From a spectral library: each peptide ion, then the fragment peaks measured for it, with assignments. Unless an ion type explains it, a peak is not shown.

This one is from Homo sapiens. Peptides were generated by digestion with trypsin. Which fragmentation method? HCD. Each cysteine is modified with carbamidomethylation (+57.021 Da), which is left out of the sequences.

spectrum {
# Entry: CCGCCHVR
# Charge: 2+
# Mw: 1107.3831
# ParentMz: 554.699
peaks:
(133.044 12%) a1+
(175.120 19%) y1+
(411.250 12%) y3+
(545.694 15%) prec-H2O++
(571.280 19%) y4+
(788.333 100%) y6+
(948.370 17%) y7+
}
Chance of being right: 0.99

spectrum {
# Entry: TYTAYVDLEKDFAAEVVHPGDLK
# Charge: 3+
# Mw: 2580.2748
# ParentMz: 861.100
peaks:
(237.125 100%) a2+
(260.198 26%) y2+
(265.120 26%) b2+
(348.158 24%) b3-H2O+
(378.169 17%) internal YVD
(419.194 26%) b4-H2O+
(529.303 96%) y5+
(666.360 30%) y6+
(681.338 16%) b6-H2O+
(699.351 19%) y13++
(765.431 36%) y7+
(991.522 25%) y18++
(993.551 25%) y9+
(1064.573 40%) y10+
(1108.568 29%) y20++
(1159.097 44%) y21++
(1282.662 22%) y12+
(1397.728 23%) y13+
}
Chance of being right: 0.99

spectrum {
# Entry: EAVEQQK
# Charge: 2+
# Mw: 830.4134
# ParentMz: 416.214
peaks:
(101.072 11%) Imm-Q
(102.055 25%) a1+
(129.103 68%) y1-H2O+
(130.087 19%) y1-NH3+
(147.114 67%) y1+
(173.093 44%) a2+
(183.078 25%) b2-H2O+
(201.089 14%) b2+
(257.163 19%) y2-H2O+
(258.147 42%) y2-NH3+
(275.174 29%) y2+
(282.149 11%) b3-H2O+
(357.179 10%) internal VEQ
(385.223 35%) y3-H2O+
(386.209 42%) y3-NH3+
(403.235 14%) y3+
(514.268 79%) y4-H2O+
(532.279 100%) y4+
(614.327 8%) y5-NH3+
(631.350 48%) y5+
(702.387 11%) y6+
}
Chance of being right: 0.99